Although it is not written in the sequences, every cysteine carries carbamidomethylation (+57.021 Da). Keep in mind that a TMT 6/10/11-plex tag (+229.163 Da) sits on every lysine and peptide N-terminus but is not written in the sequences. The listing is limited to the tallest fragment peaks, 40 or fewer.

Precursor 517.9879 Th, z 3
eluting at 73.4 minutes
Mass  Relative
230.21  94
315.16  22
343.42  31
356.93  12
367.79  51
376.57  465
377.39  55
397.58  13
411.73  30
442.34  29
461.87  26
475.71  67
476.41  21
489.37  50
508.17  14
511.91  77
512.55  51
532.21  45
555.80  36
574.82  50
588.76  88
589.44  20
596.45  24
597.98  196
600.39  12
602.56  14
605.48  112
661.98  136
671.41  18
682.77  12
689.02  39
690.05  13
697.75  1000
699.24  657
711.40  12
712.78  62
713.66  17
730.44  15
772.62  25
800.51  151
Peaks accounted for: y1 +K at 376.57 | y2 +L at 489.37 | y8^2 at 555.80 | y9^2 +V at 605.48 | b1 +L at 343.42 | b2 +V at 442.34 | b6^2 at 411.73 | b9^2 +QLL at 588.76 | y1 13C at 377.39
Suggested sequence: LVASAEQLLK + a sodium ion in place of a proton (+21.982 Da) (site open)
Confidence: 0.90
Other candidates: none

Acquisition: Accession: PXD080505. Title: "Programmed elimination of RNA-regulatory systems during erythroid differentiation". Species listed for the study: Homo sapiens and Mus musculus. Sample details: material: sorted blood reticulocytes; method: TMT multiplexed, SPS-MS3 with FAIMS; fraction: BPRP fraction 02. Enzymatic digestion was performed using trypsin. MS/MS fragmentation: CID. Low-resolution MS/MS; allow 0.5 m/z on fragment masses.